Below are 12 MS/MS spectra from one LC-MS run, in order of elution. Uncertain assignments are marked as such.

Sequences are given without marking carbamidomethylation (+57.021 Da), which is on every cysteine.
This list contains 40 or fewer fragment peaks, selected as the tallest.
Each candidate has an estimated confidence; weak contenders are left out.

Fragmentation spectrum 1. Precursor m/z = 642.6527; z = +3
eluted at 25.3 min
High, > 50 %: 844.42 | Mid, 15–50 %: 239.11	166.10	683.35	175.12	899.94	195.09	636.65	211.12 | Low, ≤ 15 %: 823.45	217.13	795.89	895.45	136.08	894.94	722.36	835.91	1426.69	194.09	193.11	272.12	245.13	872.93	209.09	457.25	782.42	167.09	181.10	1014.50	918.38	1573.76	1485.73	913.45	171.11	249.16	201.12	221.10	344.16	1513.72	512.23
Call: HTPFFN[Ammonia-loss]GYRPQFYIR
Confidence: very low, 35%
Close rivals: none of these [moderate, 65%]
Labelled peaks: 136.08 -> Y immonium | 175.12 -> y1 | 211.12 -> a2 | 217.13 -> int PF-CO | 221.10 -> b2-H2O | 239.11 -> b2 | 245.13 -> int PF | 636.65 -> prec-H2O^3 | 722.36 -> y11^2 | 795.89 -> y12^2 | 823.45 -> y6 | 835.91 -> y13-NH3^2 | 844.42 -> y13^2 | 894.94 -> y14^2 | 895.45 -> y14^2 iso1 | 1426.69 -> y11-NH3 | 1573.76 -> y12-NH3

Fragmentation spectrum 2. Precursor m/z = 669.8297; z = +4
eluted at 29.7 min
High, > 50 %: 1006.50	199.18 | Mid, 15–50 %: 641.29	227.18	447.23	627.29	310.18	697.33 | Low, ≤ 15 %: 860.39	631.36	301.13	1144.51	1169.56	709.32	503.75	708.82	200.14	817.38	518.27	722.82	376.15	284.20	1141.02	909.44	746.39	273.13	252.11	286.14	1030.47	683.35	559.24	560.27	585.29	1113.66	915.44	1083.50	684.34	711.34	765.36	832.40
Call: ILGLDDSALKDNN[Deamidated]HYPYDLAHYK
Confidence: low, 40%
Close rivals: ILGLDDSALKDN[Deamidated]NHYPYDLAHYK [low, 40%]; ILGLDDSALKDNNHYPYDLAHYK picked at isotope +1 [very low, 5%]
Labelled peaks, taking the likeliest candidate: 199.18 -> a2 | 227.18 -> b2 | 273.13 -> int HY-CO | 284.20 -> b3 | 286.14 -> int GLD | 301.13 -> int HY | 310.18 -> y2 | 376.15 -> int PYD | 447.23 -> y3 | 503.75 -> y8^2 | 518.27 -> y4 | 560.27 -> int PYDLA | 585.29 -> y9^2 | 631.36 -> y5 | 697.33 -> int PYDLAH | 746.39 -> y6 | 817.38 -> y21^3 | 909.44 -> y7 | 1006.50 -> y8 | 1169.56 -> y9

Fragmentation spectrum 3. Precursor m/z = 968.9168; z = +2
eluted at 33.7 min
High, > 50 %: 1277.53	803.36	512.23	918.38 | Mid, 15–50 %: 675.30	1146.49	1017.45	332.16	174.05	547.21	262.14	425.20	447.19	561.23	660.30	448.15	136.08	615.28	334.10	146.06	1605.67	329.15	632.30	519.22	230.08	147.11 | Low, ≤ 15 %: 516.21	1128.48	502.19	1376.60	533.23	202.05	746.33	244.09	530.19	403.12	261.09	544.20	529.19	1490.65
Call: IW[Dioxidation]DNVMEVDGAYSYDK
Confidence: high, 90%
Molecular formula: C85H121N19O31S; Calculated monoisotopic mass: 1935.8197 Da; Share of listed intensity explained: 85%; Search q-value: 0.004; Residues the ladder does not order: I1-W2
Labelled peaks: 136.08 -> Y immonium | 147.11 -> y1 | 230.08 -> int DN | 244.09 -> int DGA | 261.09 -> int ME | 262.14 -> y2 | 329.15 -> int DNV | 332.16 -> b2 | 334.10 -> int W[Dioxidation]D | 425.20 -> y3 | 447.19 -> b3 | 448.15 -> int W[Dioxidation]DN | 512.23 -> y4 | 529.19 -> int YSYD | 533.23 -> a4 | 544.20 -> b4-NH3 | 547.21 -> int W[Dioxidation]DNV | 561.23 -> b4 | 632.30 -> a5 | 660.30 -> b5 | 675.30 -> y5 | 746.33 -> y6 | 803.36 -> y7 | 918.38 -> y8 | 1017.45 -> y9 | 1128.48 -> y10-H2O | 1146.49 -> y10 | 1277.53 -> y11 | 1376.60 -> y12 | 1490.65 -> y13 | 1605.67 -> y14

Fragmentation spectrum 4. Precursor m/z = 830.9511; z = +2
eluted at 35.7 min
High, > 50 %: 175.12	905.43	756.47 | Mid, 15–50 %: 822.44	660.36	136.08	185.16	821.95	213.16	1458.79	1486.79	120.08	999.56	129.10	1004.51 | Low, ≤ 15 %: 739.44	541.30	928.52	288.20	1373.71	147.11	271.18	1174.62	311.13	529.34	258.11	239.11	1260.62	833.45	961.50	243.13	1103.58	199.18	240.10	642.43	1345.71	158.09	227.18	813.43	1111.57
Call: LLDQAVAGDNIGALLR and a sodium ion in place of a proton (+21.982 Da), position not fixed by the fragments
Confidence: high, 90%
Labelled peaks: 158.09 -> y1-NH3 | 175.12 -> y1 | 199.18 -> a2 | 227.18 -> b2 | 271.18 -> y2-NH3 | 288.20 -> y2 | 529.34 -> y5 | 541.30 -> y11-NH3^2 | 642.43 -> y6 | 739.44 -> y7-NH3 | 756.47 -> y7 | 821.95 -> prec-H2O^2 | 822.44 -> prec-NH3^2 | 905.43 -> b9 | 928.52 -> y9 | 999.56 -> y10 | 1260.62 -> b13 | 1345.71 -> a14 | 1373.71 -> b14 | 1458.79 -> a15 | 1486.79 -> b15

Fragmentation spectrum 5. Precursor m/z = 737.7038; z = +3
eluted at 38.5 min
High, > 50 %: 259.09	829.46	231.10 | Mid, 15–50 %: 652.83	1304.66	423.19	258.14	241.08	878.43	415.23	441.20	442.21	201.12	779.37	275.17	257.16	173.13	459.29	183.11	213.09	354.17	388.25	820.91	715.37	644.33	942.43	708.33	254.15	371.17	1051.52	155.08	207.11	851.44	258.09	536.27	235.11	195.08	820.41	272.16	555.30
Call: EELSLAYTPGVAEPCLAIQK with a sodium ion in place of a proton (+21.982 Da) (unlocalised)
Confidence: low, 40%
Close rivals: none of these [low, 60%]
Labelled peaks: 155.08 -> int PG | 173.13 -> int LS-CO | 183.11 -> int LS-H2O | 201.12 -> int LS | 207.11 -> int AY-CO | 231.10 -> a2 | 235.11 -> int AY | 241.08 -> b2-H2O | 254.15 -> int PGV | 257.16 -> y2-H2O | 258.09 -> int PC | 258.14 -> y2-NH3 | 259.09 -> b2 | 272.16 -> int SLA | 275.17 -> y2 | 354.17 -> b3-H2O | 371.17 -> int PCL | 388.25 -> y3 | 415.23 -> y7^2 | 441.20 -> b4-H2O | 442.21 -> int PCLA | 459.29 -> y4 | 555.30 -> int PCLAI | 652.83 -> y12^2 | 715.37 -> y6-NH3 | 820.41 -> y15^2 | 820.91 -> y15^2 iso1 | 829.46 -> y7 | 1051.52 -> y9 | 1304.66 -> y12

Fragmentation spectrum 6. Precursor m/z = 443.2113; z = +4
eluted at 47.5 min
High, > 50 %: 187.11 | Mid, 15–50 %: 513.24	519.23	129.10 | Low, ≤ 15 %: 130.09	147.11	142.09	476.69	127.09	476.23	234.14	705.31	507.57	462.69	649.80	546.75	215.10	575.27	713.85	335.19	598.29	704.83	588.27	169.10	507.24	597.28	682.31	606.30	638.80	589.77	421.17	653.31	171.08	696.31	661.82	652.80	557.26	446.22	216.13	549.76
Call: DVESQINQILQETSK and a calcium ion in place of two protons (+37.947 Da), position not fixed by the fragments
Confidence: high, 90%
Labelled peaks: 129.10 -> y1-H2O | 130.09 -> y1-NH3 | 147.11 -> y1 | 187.11 -> a2 | 215.10 -> b2 | 216.13 -> y2-H2O | 234.14 -> y2 | 335.19 -> y3 | 549.76 -> y9^2 | 606.30 -> y10^2 | 661.82 -> y11-NH3^2 | 713.85 -> y12^2

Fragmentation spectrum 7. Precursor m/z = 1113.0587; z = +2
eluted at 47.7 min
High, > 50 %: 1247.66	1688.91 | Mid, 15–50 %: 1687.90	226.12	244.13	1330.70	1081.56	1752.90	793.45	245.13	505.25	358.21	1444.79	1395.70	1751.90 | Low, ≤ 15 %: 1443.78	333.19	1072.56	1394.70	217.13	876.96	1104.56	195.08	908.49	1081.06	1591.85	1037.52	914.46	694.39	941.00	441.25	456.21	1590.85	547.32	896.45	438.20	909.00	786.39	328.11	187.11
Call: unidentified

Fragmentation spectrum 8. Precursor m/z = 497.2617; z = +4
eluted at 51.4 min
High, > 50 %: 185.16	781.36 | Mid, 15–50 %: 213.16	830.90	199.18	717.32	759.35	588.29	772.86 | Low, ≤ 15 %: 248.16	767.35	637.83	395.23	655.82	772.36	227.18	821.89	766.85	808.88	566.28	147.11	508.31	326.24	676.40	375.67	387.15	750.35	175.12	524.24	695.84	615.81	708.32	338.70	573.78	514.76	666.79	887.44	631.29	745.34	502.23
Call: unknown

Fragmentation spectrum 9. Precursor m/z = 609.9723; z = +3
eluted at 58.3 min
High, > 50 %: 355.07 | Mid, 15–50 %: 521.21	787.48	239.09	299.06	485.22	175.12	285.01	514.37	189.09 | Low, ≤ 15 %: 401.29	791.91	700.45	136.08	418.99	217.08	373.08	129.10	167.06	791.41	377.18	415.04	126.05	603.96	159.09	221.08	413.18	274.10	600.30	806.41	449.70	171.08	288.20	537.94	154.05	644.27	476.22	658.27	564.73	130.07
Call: SEGAVLSPFDSWLILR with a potassium ion in place of a proton (+37.956 Da); the site is not settled
Confidence: high, 90%
Labelled peaks: 159.09 -> W immonium | 175.12 -> y1 | 189.09 -> a2 | 217.08 -> b2 | 274.10 -> b3 | 288.20 -> y2 | 401.29 -> y3 | 514.37 -> y4 | 537.94 -> y14^3 | 603.96 -> prec-H2O^3 | 700.45 -> y5 | 787.48 -> y6 | 806.41 -> y14^2

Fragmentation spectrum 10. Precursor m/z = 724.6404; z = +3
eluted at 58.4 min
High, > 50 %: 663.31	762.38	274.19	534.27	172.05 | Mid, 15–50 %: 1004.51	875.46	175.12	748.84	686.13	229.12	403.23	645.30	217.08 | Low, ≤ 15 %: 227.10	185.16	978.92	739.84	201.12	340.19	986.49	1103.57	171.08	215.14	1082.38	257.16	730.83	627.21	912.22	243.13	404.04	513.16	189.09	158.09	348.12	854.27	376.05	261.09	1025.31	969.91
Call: TDMVDDPELVELVEMEVR, carrying an iron(III) ion in place of three protons (+52.911 Da) at an undetermined site
Confidence: high, 90%
Labelled peaks: 158.09 -> y1-NH3 | 175.12 -> y1 | 189.09 -> a2 | 201.12 -> int VE-CO | 215.14 -> int EL-CO | 217.08 -> b2 | 229.12 -> int VE | 243.13 -> int EL | 257.16 -> y2-NH3 | 261.09 -> int EM | 274.19 -> y2 | 348.12 -> b3 | 403.23 -> y3 | 534.27 -> y4 | 645.30 -> y5-H2O | 663.31 -> y5 | 762.38 -> y6 | 875.46 -> y7 | 986.49 -> y8-H2O | 1004.51 -> y8 | 1103.57 -> y9

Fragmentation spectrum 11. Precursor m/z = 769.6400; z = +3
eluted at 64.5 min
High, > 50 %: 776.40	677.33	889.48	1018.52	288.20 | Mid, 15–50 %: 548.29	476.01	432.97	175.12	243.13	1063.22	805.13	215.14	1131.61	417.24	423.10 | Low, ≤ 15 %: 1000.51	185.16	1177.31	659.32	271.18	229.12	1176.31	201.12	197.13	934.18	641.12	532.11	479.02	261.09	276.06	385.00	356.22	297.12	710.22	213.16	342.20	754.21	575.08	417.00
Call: CDM[Oxidation]VDDEELLELVEMEIR, carrying an iron(III) ion in place of three protons (+52.911 Da) at an undetermined site
Confidence: high, 90%
Labelled peaks: 175.12 -> y1 | 185.16 -> int LV-CO | 201.12 -> int VE-CO | 213.16 -> int LV | 215.14 -> int EL-CO | 229.12 -> int VE | 243.13 -> int EL | 261.09 -> int EM | 271.18 -> y2-NH3 | 288.20 -> y2 | 342.20 -> int ELV | 356.22 -> int ELL | 417.24 -> y3 | 476.01 -> b3 | 548.29 -> y4 | 575.08 -> b4 | 659.32 -> y5-H2O | 677.33 -> y5 | 776.40 -> y6 | 805.13 -> b6 | 889.48 -> y7 | 934.18 -> b7 | 1000.51 -> y8-H2O | 1018.52 -> y8 | 1063.22 -> b8 | 1131.61 -> y9 | 1176.31 -> b9 | 1177.31 -> b9 iso1

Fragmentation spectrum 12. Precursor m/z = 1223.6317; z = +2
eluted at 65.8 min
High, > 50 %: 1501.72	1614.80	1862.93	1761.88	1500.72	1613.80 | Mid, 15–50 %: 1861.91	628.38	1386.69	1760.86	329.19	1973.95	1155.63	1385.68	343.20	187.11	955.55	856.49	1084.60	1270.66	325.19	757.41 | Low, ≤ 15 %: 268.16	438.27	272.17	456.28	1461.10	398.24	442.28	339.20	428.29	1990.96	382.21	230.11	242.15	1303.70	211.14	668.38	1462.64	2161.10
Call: SVVGLQTFIDDDAEVVESVIGPR picked at isotope +1
Confidence: very high, 98%
Molecular formula: C107H173N27O38; Calculated monoisotopic mass: 2444.2435 Da; Share of listed intensity explained: 90%; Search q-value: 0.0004; Residues the ladder does not order: S1-V2, V3-G4, S18-V19, P22-R23
Labelled peaks: 187.11 -> b2 | 230.11 -> int QT | 242.15 -> int LQ | 268.16 -> b3-H2O | 272.17 -> y2 | 325.19 -> b4-H2O | 329.19 -> y3 | 343.20 -> b4 | 398.24 -> int VGLQ | 428.29 -> a5 | 438.27 -> b5-H2O | 442.28 -> y4 | 456.28 -> b5 | 628.38 -> y6 | 757.41 -> y7 | 856.49 -> y8 | 955.55 -> y9 | 1084.60 -> y10 | 1155.63 -> y11 | 1270.66 -> y12 | 1385.68 -> y13 | 1386.69 -> y13 iso1 | 1500.72 -> y14 | 1501.72 -> y14 iso1 | 1613.80 -> y15 | 1614.80 -> y15 iso1 | 1760.86 -> y16 | 1761.88 -> y16 iso1 | 1861.91 -> y17 | 1862.93 -> y17 iso1

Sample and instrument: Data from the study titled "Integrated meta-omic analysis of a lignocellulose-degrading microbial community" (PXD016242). The proteins underwent trypsin digestion. Acquisition: HCD on Q Exactive.